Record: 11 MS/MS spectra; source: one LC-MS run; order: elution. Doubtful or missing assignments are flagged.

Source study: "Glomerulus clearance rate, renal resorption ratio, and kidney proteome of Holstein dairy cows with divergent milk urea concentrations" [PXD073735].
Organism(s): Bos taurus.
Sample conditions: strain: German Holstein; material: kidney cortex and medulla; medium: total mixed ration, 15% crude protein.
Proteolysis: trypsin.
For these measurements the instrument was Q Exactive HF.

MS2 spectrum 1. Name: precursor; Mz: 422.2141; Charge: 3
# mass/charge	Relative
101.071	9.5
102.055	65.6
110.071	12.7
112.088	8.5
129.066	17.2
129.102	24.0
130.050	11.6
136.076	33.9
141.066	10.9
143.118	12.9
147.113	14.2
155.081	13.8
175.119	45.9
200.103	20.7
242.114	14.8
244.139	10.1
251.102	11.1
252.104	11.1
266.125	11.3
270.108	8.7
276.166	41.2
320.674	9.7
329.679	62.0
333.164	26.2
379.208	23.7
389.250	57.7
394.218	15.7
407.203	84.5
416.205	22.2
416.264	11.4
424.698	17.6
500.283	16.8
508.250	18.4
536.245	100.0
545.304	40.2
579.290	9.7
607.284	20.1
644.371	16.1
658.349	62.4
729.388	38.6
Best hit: RSYEAGTE(-18.01)ITR (55%); RSYEAGT(-18.01)EITR (30%)
The fragments leave the site open.
Assignments for the first candidate:
y1	175.119
y2	276.166
y3	389.250
y4	500.283
y6	658.349
y6^2+	329.679
y7	729.388
b2	244.139
b3	407.203
b4	536.245
b5	607.284
y6-H2O^2+	320.674
a3	379.208
a4	508.250
a5	579.290
parent-H2O^3+	416.205
internal-AG-CO	101.071
internal-AG	129.066
internal-SY	251.102
internal-GTE(-18.01)	270.108
immonium E	102.055
immonium R-NH3	112.088
immonium Y	136.076

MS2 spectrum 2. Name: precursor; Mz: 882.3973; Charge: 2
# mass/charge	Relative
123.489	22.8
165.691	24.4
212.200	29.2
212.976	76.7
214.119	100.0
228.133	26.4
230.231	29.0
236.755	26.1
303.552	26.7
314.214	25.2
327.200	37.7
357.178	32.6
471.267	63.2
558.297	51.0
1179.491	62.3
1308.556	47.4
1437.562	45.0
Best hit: VNLEESSGM(+15.99)ENSPAGAR (90%)
Theoretical neutral mass: 1762.7792 Da | Share of listed intensity explained: 64% | Order not shown by the fragments: V1-N2, S6-N11, P13-R17
Assignments:
y5	471.267
y6	558.297
y12	1179.491
y13	1308.556
y14	1437.562
b2	214.119
b3	327.200
internal-NL	228.133
internal-NLE	357.178

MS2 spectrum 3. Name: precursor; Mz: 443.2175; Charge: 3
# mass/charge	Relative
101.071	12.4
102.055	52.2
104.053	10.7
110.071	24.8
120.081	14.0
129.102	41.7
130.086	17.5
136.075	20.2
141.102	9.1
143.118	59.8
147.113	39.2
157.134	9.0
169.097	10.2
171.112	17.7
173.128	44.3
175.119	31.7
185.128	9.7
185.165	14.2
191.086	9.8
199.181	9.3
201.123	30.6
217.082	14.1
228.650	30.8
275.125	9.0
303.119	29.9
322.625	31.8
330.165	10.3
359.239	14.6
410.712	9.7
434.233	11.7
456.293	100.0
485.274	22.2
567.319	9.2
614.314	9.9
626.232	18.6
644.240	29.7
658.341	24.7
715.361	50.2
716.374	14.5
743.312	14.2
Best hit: (+27.99)-HHPEDVEPALR (65%)
Assignments:
y1	175.119
y3	359.239
y4	456.293
y4^2+	228.650
b2	303.119
b5	644.240
b5^2+	322.625
b6	743.312
y5-H2O	567.319
b5-H2O	626.232
a2	275.125
immonium E	102.055
immonium H	110.071

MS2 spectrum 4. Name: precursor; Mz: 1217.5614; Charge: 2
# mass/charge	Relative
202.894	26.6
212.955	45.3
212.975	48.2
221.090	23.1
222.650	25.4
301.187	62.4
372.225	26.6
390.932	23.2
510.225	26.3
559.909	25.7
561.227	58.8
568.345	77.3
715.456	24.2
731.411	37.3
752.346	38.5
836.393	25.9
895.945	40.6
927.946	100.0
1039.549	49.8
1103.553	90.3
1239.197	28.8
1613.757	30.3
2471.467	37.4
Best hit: EQGYTPSGPGNQNPAGM(+15.99)YPVAGPK via the M+1 peak (85%)
Theoretical neutral mass: 2432.1067 Da | Share of listed intensity explained: 56% | Order not shown by the fragments: E1-T5, P6-G8, P9-N13, P14-M17, P19-V20, G22-K24
Assignments:
y3	301.187
y4	372.225
y6	568.345
y7	731.411
y11	1103.553
y16	1613.757
y19^2+	927.946
y19-CH4SO^2+	895.945
b5-H2O	561.227
internal-GY	221.090

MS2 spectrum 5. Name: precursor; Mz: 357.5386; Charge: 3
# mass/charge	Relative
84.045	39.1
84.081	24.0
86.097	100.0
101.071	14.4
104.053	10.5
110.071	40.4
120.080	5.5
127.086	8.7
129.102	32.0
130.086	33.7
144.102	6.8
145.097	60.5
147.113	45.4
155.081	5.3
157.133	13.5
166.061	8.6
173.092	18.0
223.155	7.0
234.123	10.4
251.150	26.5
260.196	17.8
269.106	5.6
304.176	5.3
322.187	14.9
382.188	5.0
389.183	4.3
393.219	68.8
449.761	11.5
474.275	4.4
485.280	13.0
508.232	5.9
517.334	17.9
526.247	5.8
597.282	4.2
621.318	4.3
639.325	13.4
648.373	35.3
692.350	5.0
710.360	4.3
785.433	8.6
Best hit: TALHMGSLIK (99%)
Theoretical neutral mass: 1069.5954 Da | Share of listed intensity explained: 79% | Specificity: one end was not made by the enzyme | Order not shown by the fragments: G6-L8
Assignments:
y1	147.113
y2	260.196
y5	517.334
y6	648.373
y7	785.433
y7^2+	393.219
y8^2+	449.761
y9^2+	485.280
b2	173.092
y1-H2O	129.102
y1-NH3	130.086
b2-H2O	155.081
a2	145.097
internal-LH-CO	223.155
internal-LH	251.150
internal-HM	269.106
internal-ALH	322.187
internal-LHM	382.188
internal-MGSL	389.183
immonium K-NH3	84.081
immonium L/I	86.097
immonium M	104.053
immonium H	110.071

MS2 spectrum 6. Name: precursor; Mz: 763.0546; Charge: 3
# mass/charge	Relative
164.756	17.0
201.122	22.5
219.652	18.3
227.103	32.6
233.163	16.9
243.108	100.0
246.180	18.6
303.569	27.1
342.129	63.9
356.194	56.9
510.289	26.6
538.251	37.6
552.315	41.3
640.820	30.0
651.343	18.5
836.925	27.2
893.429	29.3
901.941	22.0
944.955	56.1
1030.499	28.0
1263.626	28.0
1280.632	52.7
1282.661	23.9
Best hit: NQLPVPEDIPENTETVYTKV via the M+1 peak (90%)
Theoretical neutral mass: 2285.1427 Da | Share of listed intensity explained: 64% | Order not shown by the fragments: N1-Q2, P4-V5, P6-D8, P10-V16, Y17-T18, K19-V20
Assignments:
y2	246.180
y4	510.289
y11	1280.632
y11^2+	640.820
b2	243.108
b3	356.194
b5	552.315
b8	893.429
internal-TV	201.122
internal-PE	227.103
internal-PED	342.129
internal-PVPED	538.251

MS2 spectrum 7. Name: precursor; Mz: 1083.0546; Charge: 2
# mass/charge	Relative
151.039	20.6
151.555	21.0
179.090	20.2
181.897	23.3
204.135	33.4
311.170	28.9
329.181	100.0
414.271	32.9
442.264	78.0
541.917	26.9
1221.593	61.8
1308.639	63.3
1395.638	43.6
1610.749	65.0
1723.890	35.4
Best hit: ISQLLNTSSPTFELEDSVGK (90%)
Theoretical neutral mass: 2164.0899 Da | Share of listed intensity explained: 71% | Specificity: one end was not made by the enzyme | Order not shown by the fragments: I1-Q3, N6-S8, P10-V18, G19-K20
Assignments:
y2	204.135
y11	1221.593
y12	1308.639
y15	1610.749
b3	329.181
b4	442.264
b3-H2O	311.170
a4	414.271

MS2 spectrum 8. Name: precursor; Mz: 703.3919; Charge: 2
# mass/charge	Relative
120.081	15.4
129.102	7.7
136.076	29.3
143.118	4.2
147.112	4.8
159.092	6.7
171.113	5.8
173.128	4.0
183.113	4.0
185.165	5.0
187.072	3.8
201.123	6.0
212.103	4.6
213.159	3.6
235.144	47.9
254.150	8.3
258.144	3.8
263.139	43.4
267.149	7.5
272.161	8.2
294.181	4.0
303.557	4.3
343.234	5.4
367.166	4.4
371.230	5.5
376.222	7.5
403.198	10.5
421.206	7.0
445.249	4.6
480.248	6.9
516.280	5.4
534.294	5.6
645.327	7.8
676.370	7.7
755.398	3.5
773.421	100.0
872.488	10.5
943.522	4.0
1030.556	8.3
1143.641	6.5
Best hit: YVISAVPPVLGM(+31.99)K (90%)
Theoretical neutral mass: 1404.7687 Da | Share of listed intensity explained: 83% | Order not shown by the fragments: Y1-V2, P8-V9, G11-M12
Assignments:
y1	147.112
y3	367.166
y4	480.248
y6	676.370
y7	773.421
y8	872.488
y9	943.522
y10	1030.556
y11	1143.641
b2	263.139
b3	376.222
b5	534.294
y1-H2O	129.102
b4-H2O	445.249
b5-H2O	516.280
a2	235.144
internal-AV-CO	143.118
internal-AV	171.113
internal-IS-CO	173.128
internal-IS-H2O	183.113
internal-VI-CO	185.165
internal-IS	201.123
internal-VI	213.159
internal-ISA-H2O	254.150
internal-SAV	258.144
internal-ISA	272.161
internal-VPP	294.181
internal-VISA	371.230
immonium Y	136.076

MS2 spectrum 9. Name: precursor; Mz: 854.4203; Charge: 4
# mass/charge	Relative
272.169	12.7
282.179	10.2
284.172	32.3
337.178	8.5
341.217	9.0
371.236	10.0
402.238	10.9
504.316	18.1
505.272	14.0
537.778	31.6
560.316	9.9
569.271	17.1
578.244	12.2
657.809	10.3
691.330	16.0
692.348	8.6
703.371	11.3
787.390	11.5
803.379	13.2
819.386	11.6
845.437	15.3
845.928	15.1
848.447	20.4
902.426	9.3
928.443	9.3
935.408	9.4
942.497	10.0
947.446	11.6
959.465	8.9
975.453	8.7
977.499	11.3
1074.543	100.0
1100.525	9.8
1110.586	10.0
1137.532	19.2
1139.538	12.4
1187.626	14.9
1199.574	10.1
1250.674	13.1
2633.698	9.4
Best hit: TAEEFLQQMNYSTNTQIQVLPEGGETPIFK via the M+1 peak (80%)
Assignments:
y4	504.316
y8	848.447
y9	977.499
y10	1074.543
y10^2+	537.778
y11	1187.626
b5	578.244
b6	691.330
b7	819.386
b8	947.446
internal-IQV	341.217

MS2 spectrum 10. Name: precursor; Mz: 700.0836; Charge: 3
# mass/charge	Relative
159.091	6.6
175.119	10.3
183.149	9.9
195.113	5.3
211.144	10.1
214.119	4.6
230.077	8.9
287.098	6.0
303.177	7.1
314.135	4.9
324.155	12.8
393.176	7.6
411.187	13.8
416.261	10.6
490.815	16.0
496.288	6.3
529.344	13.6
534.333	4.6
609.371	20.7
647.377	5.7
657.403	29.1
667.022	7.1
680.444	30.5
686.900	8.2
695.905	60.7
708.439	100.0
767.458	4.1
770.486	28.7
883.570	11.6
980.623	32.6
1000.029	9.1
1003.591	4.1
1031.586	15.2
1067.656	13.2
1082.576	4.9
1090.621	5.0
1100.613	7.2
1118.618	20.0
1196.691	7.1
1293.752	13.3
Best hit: RPLE(+14.02)VVPPESPLIQLLQR (80%); R(+14.02)PLEVVPPESPLIQLLQR (5%)
The fragments leave the site open.
Assignments for the first candidate:
y1	175.119
y2	303.177
y3	416.261
y4	529.344
y5	657.403
y6	770.486
y7	883.570
y8	980.623
y8^2+	490.815
y9	1067.656
y9^2+	534.333
y10	1196.691
y11	1293.752
y11^2+	647.377
y12^2+	695.905
b5	609.371
b6	708.439
b9	1031.586
b10	1118.618
y12-H2O^2+	686.900
b10-H2O	1100.613
a6	680.444
a9	1003.591
a10	1090.621
internal-PL-CO	183.149
internal-PP	195.113
internal-PL	211.144
internal-PES	314.135
internal-PPE	324.155
internal-PPES	411.187

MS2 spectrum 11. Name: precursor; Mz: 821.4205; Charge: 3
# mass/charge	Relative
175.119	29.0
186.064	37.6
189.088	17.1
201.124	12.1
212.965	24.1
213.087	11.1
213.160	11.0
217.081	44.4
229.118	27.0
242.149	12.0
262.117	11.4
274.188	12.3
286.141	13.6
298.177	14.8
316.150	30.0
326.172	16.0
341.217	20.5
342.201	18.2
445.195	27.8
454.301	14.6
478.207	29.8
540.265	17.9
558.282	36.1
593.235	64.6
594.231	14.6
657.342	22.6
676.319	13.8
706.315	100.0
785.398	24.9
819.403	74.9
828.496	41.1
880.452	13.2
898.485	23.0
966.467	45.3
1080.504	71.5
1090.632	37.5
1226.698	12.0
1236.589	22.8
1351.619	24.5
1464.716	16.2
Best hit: SEVELVQLVIDGVNFLIDC(+71.04)ER via the M+1 peak (90%)
Theoretical neutral mass: 2460.2570 Da | Share of listed intensity explained: 79% | Order not shown by the fragments: S1-E2, G12-V13, C19-E20
Assignments:
y1	175.119
y3	478.207
y4	593.235
y5	706.315
y6	819.403
y7	966.467
y8	1080.504
y10	1236.589
y11	1351.619
y11^2+	676.319
y12	1464.716
b2	217.081
b3	316.150
b4	445.195
b5	558.282
b6	657.342
b7	785.398
b8	898.485
b5-H2O	540.265
a2	189.088
internal-EV-CO	201.124
internal-LV	213.160
internal-EV	229.118
internal-QL	242.149
internal-NF	262.117
internal-IDG	286.141
internal-LVQ	341.217
internal-VEL	342.201
internal-LVQL	454.301